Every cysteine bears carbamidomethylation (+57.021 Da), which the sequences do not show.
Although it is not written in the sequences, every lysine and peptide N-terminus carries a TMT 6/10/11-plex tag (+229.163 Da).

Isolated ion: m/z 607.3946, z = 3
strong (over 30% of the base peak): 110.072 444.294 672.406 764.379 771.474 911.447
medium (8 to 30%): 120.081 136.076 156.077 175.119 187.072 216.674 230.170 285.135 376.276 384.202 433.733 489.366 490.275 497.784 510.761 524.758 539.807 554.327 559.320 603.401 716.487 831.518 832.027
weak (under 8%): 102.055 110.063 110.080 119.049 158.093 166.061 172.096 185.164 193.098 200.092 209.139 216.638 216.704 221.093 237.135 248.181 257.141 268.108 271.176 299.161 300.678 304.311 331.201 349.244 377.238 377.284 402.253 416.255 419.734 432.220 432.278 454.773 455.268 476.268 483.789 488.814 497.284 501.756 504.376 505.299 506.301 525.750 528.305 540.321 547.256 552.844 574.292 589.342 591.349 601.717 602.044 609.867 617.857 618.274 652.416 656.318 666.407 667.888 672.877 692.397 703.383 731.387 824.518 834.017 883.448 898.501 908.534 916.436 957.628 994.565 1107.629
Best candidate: FKEIQNLIK
Reliability: fairly confident
Close rivals: none
Modified residues: only the fixed ones | Molecular formula: C77[13C]12H149N16[15N]3O20 | Calculated monoisotopic mass: 1819.1540 Da | Error: +4.4 ppm | Intensity explained: 15% | Backbone bonds with an ion: 7 of 8 | Measured neutral mass: 1819.162 Da | Order not fixed by the main ion series: K2-E3
Matched peaks: {"Imm-E": 102.06, "Imm-F": 120.08, "whole tag": 230.17, "a_1": 349.24, "y_1": 376.28, "b_1": 377.24, "b_3²⁺": 432.28, "b_4²⁺": 488.81, "y_2": 489.37, "b_5²⁺": 552.84, "precursor-NH3³⁺": 601.72, "b_6²⁺": 609.87, "b_7²⁺": 666.41, "y_4": 716.49, "y_6": 957.63}

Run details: Organism: Rattus norvegicus. Experimental condition: material: adenohypophysis; multiplexed conditions: negative control and GnRH (gonadorelin) treated. Digestion: trypsin. Mass spectrometer: Q Exactive HF. Fragmentation method: HCD.